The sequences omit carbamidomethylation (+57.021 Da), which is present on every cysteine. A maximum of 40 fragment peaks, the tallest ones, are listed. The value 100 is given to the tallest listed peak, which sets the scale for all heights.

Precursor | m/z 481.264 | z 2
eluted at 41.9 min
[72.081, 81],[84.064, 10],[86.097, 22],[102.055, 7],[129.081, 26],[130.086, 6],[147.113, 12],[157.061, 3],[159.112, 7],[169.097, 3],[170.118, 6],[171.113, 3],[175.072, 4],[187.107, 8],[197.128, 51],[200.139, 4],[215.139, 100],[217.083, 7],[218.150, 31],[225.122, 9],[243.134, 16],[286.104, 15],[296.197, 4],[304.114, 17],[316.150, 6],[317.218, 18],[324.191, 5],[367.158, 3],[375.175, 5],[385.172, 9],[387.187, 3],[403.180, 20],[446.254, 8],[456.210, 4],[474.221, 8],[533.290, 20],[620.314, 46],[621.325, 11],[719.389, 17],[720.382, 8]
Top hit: EIVSSEVAK
Match probability: 99%
Monoisotopic mass: 960.5128 Da | Matched intensity: 77% | Backbone bonds with an ion: 7 of 8 | From protein: Stress response regulator gls24 homolog (SPD_1590, A0A0H2ZNN3) | Species: Streptococcus pneumoniae | Precursor neutral mass: 960.513 Da | Order not fixed by the main ion series: E1-I2
Fragment assignments:
[72.081, 81] "Imm-V",[84.064, 10] "unknown",[86.097, 22] "Imm-L/I",[102.055, 7] "a1",[129.081, 26] "unknown",[130.086, 6] "y1-NH3",[147.113, 12] "y1",[157.061, 3] "SS-H2O internal",[159.112, 7] "VS-CO internal",[169.097, 3] "VS-H2O internal",[170.118, 6] "unknown",[171.113, 3] "VA internal",[175.072, 4] "SS internal",[187.107, 8] "VS internal",[197.128, 51] "unknown",[200.139, 4] "y2-H2O",[215.139, 100] "a2",[217.083, 7] "SE internal",[218.150, 31] "y2",[225.122, 9] "b2-H2O",[243.134, 16] "b2",[286.104, 15] "SSE-H2O internal",[296.197, 4] "unknown",[304.114, 17] "SSE internal",[316.150, 6] "SEV internal",[317.218, 18] "y3",[324.191, 5] "b3-H2O",[367.158, 3] "unknown",[375.175, 5] "unknown",[385.172, 9] "unknown",[387.187, 3] "SEVA internal",[403.180, 20] "VSSE internal",[446.254, 8] "y4",[456.210, 4] "unknown",[474.221, 8] "unknown",[533.290, 20] "y5",[620.314, 46] "y6",[621.325, 11] "unknown",[719.389, 17] "y7",[720.382, 8] "unknown"

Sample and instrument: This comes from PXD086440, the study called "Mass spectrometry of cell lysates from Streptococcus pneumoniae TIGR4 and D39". The study's record names Streptococcus pneumoniae TIGR4 and Streptococcus pneumoniae D39. Digest: trypsin. Recorded on Q Exactive HF.